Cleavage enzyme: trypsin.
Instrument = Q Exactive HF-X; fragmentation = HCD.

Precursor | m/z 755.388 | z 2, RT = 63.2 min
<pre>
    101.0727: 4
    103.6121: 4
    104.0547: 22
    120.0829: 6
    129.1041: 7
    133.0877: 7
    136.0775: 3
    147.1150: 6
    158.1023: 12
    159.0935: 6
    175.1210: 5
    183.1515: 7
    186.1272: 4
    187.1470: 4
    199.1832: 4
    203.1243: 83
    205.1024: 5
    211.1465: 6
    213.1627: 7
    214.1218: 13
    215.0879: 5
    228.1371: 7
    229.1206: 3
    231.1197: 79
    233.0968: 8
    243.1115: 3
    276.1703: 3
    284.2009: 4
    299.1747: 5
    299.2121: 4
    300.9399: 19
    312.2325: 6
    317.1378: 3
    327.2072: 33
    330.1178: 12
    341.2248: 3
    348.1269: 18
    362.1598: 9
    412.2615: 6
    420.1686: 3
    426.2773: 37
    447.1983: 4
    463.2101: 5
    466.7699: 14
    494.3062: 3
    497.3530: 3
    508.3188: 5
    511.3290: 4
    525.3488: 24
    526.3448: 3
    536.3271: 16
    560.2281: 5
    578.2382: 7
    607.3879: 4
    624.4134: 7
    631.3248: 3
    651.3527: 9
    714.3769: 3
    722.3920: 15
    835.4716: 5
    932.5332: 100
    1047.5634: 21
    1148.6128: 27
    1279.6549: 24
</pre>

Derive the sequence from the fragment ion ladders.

With m/z 755.388 and charge 2+, the precursor has a neutral mass of 1508.761 Da.

y-ion series, C-terminus onward, starting at 19.018 (water plus a proton):
y1 175.1210: +156.1032 = R
y2 276.1703: +101.0493 = T
y4 536.3271: +260.1568 = a gap (could be F + L/I, in either order)
y5 651.3527: +115.0256 = D
y6 722.3920: +71.0393 = A
y7 835.4716: +113.0796 = L/I
y8 932.5332: +97.0616 = P
y9 1047.5634: +115.0302 = D
y10 1148.6128: +101.0494 = T
y11 1279.6549: +131.0421 = M
What is left from the last y ion to MH+: 230.11 = a gap (could be M + V, in either order)

Stepping through the b ions from the N-terminus, beginning from a proton (1.007):
b2 231.1197: +230.1124 = a gap (could be M + V, in either order)
b3 362.1598: +131.0401 = M
b4 463.2101: +101.0503 = T
b5 578.2382: +115.0281 = D

The steps fix {230.1124}MTDPLAD{260.1568}TR, where a mass stands for residues that they leave open. L stands for leucine or isoleucine, which have the same mass.

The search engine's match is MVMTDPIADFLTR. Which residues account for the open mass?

MV weighs 230.109, for the gap of 230.1124.
FL weighs 260.152, for the gap of 260.1568.
Total: 1508.737 Da calculated, 1508.761 Da from the precursor.

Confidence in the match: very strong
Labelled peaks: immonium M = 104.0547, immonium F = 120.0829, y1 = 175.1210, int. PI-CO = 183.1515, a2 = 203.1243, int. MT-CO = 205.1024, int. PI = 211.1465, int. MT-H2O = 215.0879, b2 = 231.1197, int. MT = 233.0968, y2 = 276.1703, int. MTD-H2O = 330.1178, int. MTD = 348.1269, b3 = 362.1598, int. VMTD = 447.1983, b4 = 463.2101, y8(2+) = 466.7699, y4 = 536.3271, b5-H2O = 560.2281, b5 = 578.2382, y11-H2O(2+) = 631.3248, y5 = 651.3527, y6 = 722.3920, y7 = 835.4716, y8 = 932.5332, y9 = 1047.5634, y10 = 1148.6128, y11 = 1279.6549